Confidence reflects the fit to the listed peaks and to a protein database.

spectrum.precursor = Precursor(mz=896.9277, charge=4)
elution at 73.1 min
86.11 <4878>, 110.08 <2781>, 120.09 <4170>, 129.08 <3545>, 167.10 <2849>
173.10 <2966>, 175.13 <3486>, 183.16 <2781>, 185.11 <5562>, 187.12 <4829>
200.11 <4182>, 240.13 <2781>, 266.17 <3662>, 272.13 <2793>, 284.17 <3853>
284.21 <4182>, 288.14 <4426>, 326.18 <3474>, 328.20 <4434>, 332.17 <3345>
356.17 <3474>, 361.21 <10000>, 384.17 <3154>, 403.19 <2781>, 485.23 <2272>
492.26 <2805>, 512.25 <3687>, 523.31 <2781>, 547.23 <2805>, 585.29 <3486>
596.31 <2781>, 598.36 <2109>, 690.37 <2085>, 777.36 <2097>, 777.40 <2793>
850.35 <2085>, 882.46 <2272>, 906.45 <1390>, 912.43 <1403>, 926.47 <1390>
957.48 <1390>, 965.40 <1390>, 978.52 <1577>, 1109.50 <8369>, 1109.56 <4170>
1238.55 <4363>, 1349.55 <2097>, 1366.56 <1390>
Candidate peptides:
1. TWDPLPSVVSAGFTTIDVANM(ox)QEGQFSTVEWR 60%
Identified fragments:
86.11 <4878> "n/a", 110.08 <2781> "n/a", 120.09 <4170> "n/a", 129.08 <3545> "n/a", 167.10 <2849> "n/a"
173.10 <2966> "n/a", 175.13 <3486> "y1", 183.16 <2781> "n/a", 185.11 <5562> "n/a", 187.12 <4829> "n/a"
200.11 <4182> "n/a", 240.13 <2781> "n/a", 266.17 <3662> "n/a", 272.13 <2793> "n/a", 284.17 <3853> "internal PSV"
284.21 <4182> "n/a", 288.14 <4426> "b2", 326.18 <3474> "n/a", 328.20 <4434> "internal IDV", 332.17 <3345> "n/a"
356.17 <3474> "n/a", 361.21 <10000> "y2", 384.17 <3154> "n/a", 403.19 <2781> "n/a", 485.23 <2272> "n/a"
492.26 <2805> "n/a", 512.25 <3687> "n/a", 523.31 <2781> "n/a", 547.23 <2805> "n/a", 585.29 <3486> "n/a"
596.31 <2781> "n/a", 598.36 <2109> "n/a", 690.37 <2085> "y5", 777.36 <2097> "n/a", 777.40 <2793> "y6"
850.35 <2085> "n/a", 882.46 <2272> "n/a", 906.45 <1390> "y7-H2O", 912.43 <1403> "n/a", 926.47 <1390> "n/a"
957.48 <1390> "n/a", 965.40 <1390> "n/a", 978.52 <1577> "n/a", 1109.50 <8369> "n/a", 1109.56 <4170> "y9"
1238.55 <4363> "y10", 1349.55 <2097> "n/a", 1366.56 <1390> "n/a"

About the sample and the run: The sample: organism: Helicobacter pylori. The protease used was trypsin.